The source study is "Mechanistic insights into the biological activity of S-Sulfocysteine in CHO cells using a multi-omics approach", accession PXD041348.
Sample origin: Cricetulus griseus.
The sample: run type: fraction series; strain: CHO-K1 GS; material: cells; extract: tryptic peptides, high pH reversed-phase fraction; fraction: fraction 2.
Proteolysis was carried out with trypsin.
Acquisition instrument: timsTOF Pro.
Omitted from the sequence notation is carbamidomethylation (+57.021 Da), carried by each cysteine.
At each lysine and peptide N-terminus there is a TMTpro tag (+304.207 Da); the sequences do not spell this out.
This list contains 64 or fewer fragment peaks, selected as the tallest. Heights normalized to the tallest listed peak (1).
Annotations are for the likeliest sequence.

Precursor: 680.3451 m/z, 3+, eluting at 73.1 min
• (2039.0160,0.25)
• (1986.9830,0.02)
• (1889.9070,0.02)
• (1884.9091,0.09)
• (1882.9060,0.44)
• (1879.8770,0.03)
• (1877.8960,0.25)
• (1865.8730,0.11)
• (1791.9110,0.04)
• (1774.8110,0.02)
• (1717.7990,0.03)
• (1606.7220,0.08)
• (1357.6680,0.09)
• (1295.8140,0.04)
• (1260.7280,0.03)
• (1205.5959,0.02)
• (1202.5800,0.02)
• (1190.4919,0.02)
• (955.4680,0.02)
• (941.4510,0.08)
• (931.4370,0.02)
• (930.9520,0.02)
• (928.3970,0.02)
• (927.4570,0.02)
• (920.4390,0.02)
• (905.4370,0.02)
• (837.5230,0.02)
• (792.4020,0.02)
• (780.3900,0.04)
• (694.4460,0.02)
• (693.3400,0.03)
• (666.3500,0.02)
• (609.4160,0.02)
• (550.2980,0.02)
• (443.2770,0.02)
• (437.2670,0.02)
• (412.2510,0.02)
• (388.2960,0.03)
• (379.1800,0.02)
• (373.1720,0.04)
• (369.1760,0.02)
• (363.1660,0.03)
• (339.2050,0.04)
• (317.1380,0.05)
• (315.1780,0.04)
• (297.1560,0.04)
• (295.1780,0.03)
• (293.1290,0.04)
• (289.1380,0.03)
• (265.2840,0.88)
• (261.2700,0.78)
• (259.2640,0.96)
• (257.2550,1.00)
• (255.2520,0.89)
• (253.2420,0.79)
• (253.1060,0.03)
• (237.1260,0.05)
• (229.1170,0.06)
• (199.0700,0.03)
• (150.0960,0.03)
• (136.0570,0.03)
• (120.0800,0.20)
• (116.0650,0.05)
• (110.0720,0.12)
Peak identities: 694.45 y3 +SRK; 412.25 y4^2 +E; 550.30 b2 +NM; 780.39 b4 +ET; 927.46 b5 +F; 2039.02 prec; 120.08 imm(F)
Rank 1: NMETFCEESRK
Match confidence: 0.90
Modifications: only the fixed ones | Molecular formula: C73[13C]14H141N19[15N]4O28S2 | Theoretical neutral mass: 2038.0109 Da | Intensity explained: 7% | Cleavages seen: 5 of 10 | Residues the ladder does not order: N1-M2, E3-T4, C6-E7, S9-K11